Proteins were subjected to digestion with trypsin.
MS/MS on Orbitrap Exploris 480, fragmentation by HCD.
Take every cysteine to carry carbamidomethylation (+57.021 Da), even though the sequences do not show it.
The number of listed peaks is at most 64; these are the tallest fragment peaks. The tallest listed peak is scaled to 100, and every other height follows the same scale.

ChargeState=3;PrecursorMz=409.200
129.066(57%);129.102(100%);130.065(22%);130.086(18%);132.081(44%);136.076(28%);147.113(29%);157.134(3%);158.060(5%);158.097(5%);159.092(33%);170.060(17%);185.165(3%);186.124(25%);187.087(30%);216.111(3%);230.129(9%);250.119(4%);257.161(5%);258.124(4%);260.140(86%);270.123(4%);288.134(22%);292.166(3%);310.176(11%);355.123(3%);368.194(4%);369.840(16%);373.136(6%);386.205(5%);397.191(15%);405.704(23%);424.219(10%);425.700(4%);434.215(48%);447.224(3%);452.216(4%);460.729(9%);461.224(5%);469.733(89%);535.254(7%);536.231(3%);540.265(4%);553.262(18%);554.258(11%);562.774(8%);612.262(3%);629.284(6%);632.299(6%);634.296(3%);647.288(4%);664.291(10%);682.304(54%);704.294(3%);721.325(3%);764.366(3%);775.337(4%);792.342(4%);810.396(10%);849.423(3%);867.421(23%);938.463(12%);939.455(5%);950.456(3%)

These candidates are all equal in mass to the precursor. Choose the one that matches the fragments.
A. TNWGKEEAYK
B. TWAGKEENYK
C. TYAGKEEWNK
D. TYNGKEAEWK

Choice B (TWAGKEENYK). Matched b and y ions stand at 3 for A, 13 for B, 2 for C and 4 for D.

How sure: firm
Peak labels: y1 147.113, y2 310.176, y3 424.219, y4 553.262, y5 682.304, y6 810.396, y6++ 405.704, y7 867.421, y7++ 434.215, y8 938.463, y8++ 469.733, y9++ 562.774, b2 288.134, y1-H2O 129.102, y1-NH3 130.086, y2-H2O 292.166, y4-H2O 535.254, y4-NH3 536.231, y5-H2O 664.291, y6-NH3++ 397.191, y7-NH3++ 425.700, y8-H2O++ 460.729, y8-NH3++ 461.224, y9-NH3++ 554.258, b2-H2O 270.123, a2 260.140, int AG 129.066, int GK 186.124, int WA-CO 230.129, int AGK 257.161, int WA 258.124, int EEN-H2O 355.123, int EEN 373.136, int AGKE 386.205, imm Y 136.076, imm W 159.092